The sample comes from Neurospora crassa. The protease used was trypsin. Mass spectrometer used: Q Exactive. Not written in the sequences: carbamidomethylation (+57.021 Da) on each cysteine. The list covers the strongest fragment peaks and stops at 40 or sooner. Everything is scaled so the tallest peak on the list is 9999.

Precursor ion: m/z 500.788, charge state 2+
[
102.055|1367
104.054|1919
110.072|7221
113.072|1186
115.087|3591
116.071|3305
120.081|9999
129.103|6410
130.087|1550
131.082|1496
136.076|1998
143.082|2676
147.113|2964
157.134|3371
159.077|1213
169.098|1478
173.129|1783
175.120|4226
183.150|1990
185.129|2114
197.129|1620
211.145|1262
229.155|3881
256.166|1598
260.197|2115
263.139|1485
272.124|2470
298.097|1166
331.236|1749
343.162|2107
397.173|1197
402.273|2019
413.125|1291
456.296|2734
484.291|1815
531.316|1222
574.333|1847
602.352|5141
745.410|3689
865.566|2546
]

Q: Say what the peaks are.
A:
147.11  y(1) +K
260.20  y(2) +L
331.24  y(3) +A
402.27  y(4) +A
531.32  y(5) +E
602.35  y(6) +A
745.41  y(7) +E(me)
143.08  b(2) +AA
256.17  b(3) +L
129.10  y(1)-H2O
130.09  y(1)-NH3
115.09  a(2)
272.12  AEA internal
343.16  AEAA internal
102.06  imm. E

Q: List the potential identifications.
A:
* AALE(me)AEAALK, good

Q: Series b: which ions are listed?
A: b2 and b3.

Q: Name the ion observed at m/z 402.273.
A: m/z 402.273 corresponds to y(4), i.e. the last 4 residues (AALK), charge 1+.

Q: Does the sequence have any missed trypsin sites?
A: Zero missed sites.